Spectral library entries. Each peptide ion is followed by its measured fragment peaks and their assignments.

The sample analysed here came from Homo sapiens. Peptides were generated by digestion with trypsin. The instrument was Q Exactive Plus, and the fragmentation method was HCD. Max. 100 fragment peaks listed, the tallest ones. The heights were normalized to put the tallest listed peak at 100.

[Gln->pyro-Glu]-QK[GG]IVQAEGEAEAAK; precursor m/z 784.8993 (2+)
(151.8796, 2.6%)
(157.0972, 4.3%)
(185.0916, 3.4%)
(187.0710, 3.0%) = int(EG)
(189.0874, 4.4%)
(195.1136, 3.3%)
(201.0873, 4.0%) = int(AE)
(218.1495, 13.4%) = y2
(228.1352, 5.2%) = int(VQ)
(240.0994, 5.6%) = int(AEG-H2O)
(240.1350, 15.1%)
(244.1647, 2.8%)
(245.0788, 4.4%)
(249.1243, 5.7%)
(256.1303, 3.6%)
(258.1085, 22.8%) = int(AEG)
(263.0879, 3.5%)
(269.1622, 4.1%)
(271.1407, 7.9%)
(272.1251, 3.9%) = int(AEA)
(276.1182, 6.1%)
(277.1189, 21.5%)
(289.1876, 20.6%) = y3
(297.1559, 31.7%)
(298.1050, 2.7%)
(326.1816, 10.0%) = a2
(329.1838, 5.5%)
(347.1920, 3.5%)
(353.2201, 3.5%)
(354.1777, 100.0%) = b2
(356.2293, 3.6%) = int(K[GG]I)
(357.1779, 17.1%)
(369.1421, 6.1%)
(375.1880, 7.8%)
(376.1901, 8.2%)
(382.2462, 5.3%)
(384.2250, 3.4%)
(387.1563, 3.4%)
(408.2264, 4.9%)
(410.1577, 10.0%)
(410.2403, 10.3%)
(411.1582, 11.9%)
(418.2299, 10.5%) = y4
(425.2202, 2.6%)
(439.2668, 32.3%) = a3
(453.2462, 11.6%)
(458.1920, 3.7%)
(465.2083, 9.8%)
(467.2625, 55.1%) = b3
(481.3175, 3.3%)
(487.2395, 4.6%)
(489.2694, 19.9%) = y5
(495.2621, 6.5%)
(498.1817, 5.4%)
(505.2491, 8.4%)
(509.3115, 3.5%)
(521.3115, 3.7%)
(523.2567, 6.4%)
(529.2253, 5.5%)
(538.3361, 18.7%) = a4
(566.3298, 23.0%) = b4
(569.2262, 4.1%)
(578.2968, 3.8%)
(583.3576, 2.6%) = int(K[GG]IVQ)
(587.2308, 4.9%)
(597.2713, 3.4%)
(616.2855, 5.3%)
(618.3091, 4.0%) = y6
(634.3059, 5.6%)
(652.3282, 3.1%)
(658.2709, 2.9%)
(675.3300, 32.9%) = y7
(677.3584, 4.9%) = b5-NH3
(690.8438, 3.1%)
(691.8491, 4.3%)
(694.3881, 8.1%) = b5
(723.3613, 3.3%)
(727.8831, 4.1%)
(728.3766, 5.0%)
(765.4239, 3.8%) = b6
(766.4169, 3.2%)
(767.3849, 5.0%)
(768.3503, 8.6%)
(769.3256, 3.9%)
(804.3745, 29.6%) = y8
(839.3898, 4.4%)
(857.3799, 4.9%)
(875.4109, 73.7%) = y9
(894.4593, 3.1%)
(985.4645, 10.5%) = y10-H2O
(986.4504, 28.6%) = y10-NH3
(988.4367, 4.6%)
(1003.4703, 55.6%) = y10
(1067.5015, 5.2%)
(1070.5295, 4.9%)
(1102.5411, 52.4%) = y11
(1198.6156, 3.9%)
(1199.5782, 4.0%)
(1215.6318, 21.8%) = y12
(1349.5885, 3.3%)
Conf.: very high

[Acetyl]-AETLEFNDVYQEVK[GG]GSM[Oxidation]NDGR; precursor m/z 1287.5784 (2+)
(195.0782, 3.6%)
(203.1039, 3.5%)
(213.0879, 4.3%)
(215.1405, 7.5%) = int(TL)
(230.0768, 4.0%) = int(ND)
(232.1405, 45.5%) = y2
(243.0978, 29.1%) = b2
(243.1339, 10.7%) = int(LE)
(298.1405, 4.6%)
(300.1205, 5.5%)
(316.1500, 7.9%) = a3
(326.1348, 89.1%) = b3-H2O
(344.1431, 90.7%) = b3
(347.1667, 7.6%) = y3
(377.1459, 11.8%) = int(FND)
(411.2304, 3.5%)
(421.2168, 3.5%)
(429.2345, 5.9%) = a4
(439.2195, 100.0%) = b4-H2O
(457.2302, 78.8%) = b4
(461.2110, 16.1%) = y4
(473.2267, 5.8%) = int(ETLE)
(476.2147, 6.5%) = int(FNDV)
(488.1726, 5.0%)
(506.1900, 8.0%) = int(EFND)
(568.2600, 12.0%) = b5-H2O
(586.2731, 81.9%) = b5
(588.2496, 4.4%)
(605.2598, 4.0%)
(608.2505, 12.3%) = y5
(610.0488, 3.1%)
(619.2739, 5.0%)
(620.2781, 5.1%)
(631.2909, 5.9%)
(671.2832, 4.3%)
(688.3016, 38.3%) = y7-CH4SO
(695.2772, 13.4%) = y6
(702.3084, 3.8%)
(715.3062, 3.8%)
(720.3281, 4.5%)
(731.3103, 3.7%)
(733.3360, 20.5%) = b6
(752.3013, 86.3%) = y7
(757.3531, 4.1%)
(774.3757, 3.9%)
(849.3678, 6.3%)
(930.4369, 29.4%) = y8-CH4SO
(944.3972, 5.6%) = b8-H2O
(945.4076, 5.8%) = b8-H2O isotope
(962.4066, 26.6%) = b8
(976.4438, 3.8%)
(980.4152, 3.4%)
(994.4377, 46.3%) = y8
(1029.5106, 16.0%) = y9-CH4SO
(1030.5409, 4.6%)
(1061.4899, 13.2%) = b9
(1093.4993, 23.4%) = y9
(1158.5602, 15.8%)
(1222.5510, 34.4%) = y10
(1230.5673, 5.3%)
(1269.5747, 7.5%)
(1317.6042, 4.2%)
(1333.5851, 9.0%) = y11-NH3
(1334.5657, 4.0%)
(1350.6090, 33.7%) = y11
(1414.6628, 4.4%)
(1449.6809, 39.9%) = y12-CH4SO
(1481.6562, 9.1%) = b12
(1495.6718, 4.5%) = y12-H2O
(1496.6530, 4.6%) = y12-NH3
(1497.6071, 4.9%)
(1513.6722, 57.8%) = y12
(1548.7253, 8.4%)
(1549.7410, 9.2%)
(1612.7382, 19.2%) = y13
(1663.7791, 11.3%) = y14-CH4SO
(1664.7604, 8.2%)
(1727.7889, 11.7%)
(1728.7614, 12.9%)
(1777.8154, 17.2%) = y15-CH4SO
(1779.7833, 7.4%)
(1841.8091, 24.1%) = y15
(1924.8861, 15.7%) = y16-CH4SO
(1925.8600, 18.3%)
(1926.9325, 6.5%)
(1988.8212, 16.5%)
(1989.9055, 16.8%)
(2036.8595, 7.2%)
(2053.9285, 7.3%) = y17-CH4SO
(2054.9155, 11.5%) = y17-CH4SO isotope
(2099.9199, 6.5%) = y17-H2O
(2101.8589, 6.8%)
(2117.9214, 12.9%) = y17
Conf.: very high

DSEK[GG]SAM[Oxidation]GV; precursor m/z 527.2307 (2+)
(115.0510, 13.8%)
(118.0868, 47.6%) = y1
(129.1025, 94.4%)
(130.0503, 29.1%)
(135.7203, 10.4%)
(139.0508, 13.9%)
(157.0978, 15.3%) = y2-H2O
(157.1330, 18.1%)
(159.1538, 10.9%)
(175.0717, 86.2%) = a2
(175.1075, 100.0%) = y2
(179.0096, 11.0%)
(185.0560, 24.4%) = b2-H2O
(185.0927, 15.2%)
(187.1451, 19.2%)
(198.0873, 27.1%)
(199.0712, 14.2%)
(203.0670, 48.7%) = b2
(203.1040, 23.5%)
(205.0642, 12.2%)
(258.1446, 14.2%) = y3-CH4SO
(287.1713, 20.9%)
(314.0977, 23.3%) = b3-H2O
(322.1442, 40.7%) = y3
(362.2028, 11.1%)
(372.1906, 16.0%)
(385.1932, 19.3%)
(401.2138, 14.9%) = int(K[GG]SA)
(478.2182, 12.6%)
(486.7205, 14.6%)
(491.7903, 20.0%)
(495.2282, 15.7%) = p-CH4SO++
(548.2461, 18.8%)
(643.2966, 25.0%)
(722.3509, 34.4%) = y6
(732.3243, 14.6%) = b6
(740.3558, 84.6%)
(868.4570, 25.4%)
Conf.: very high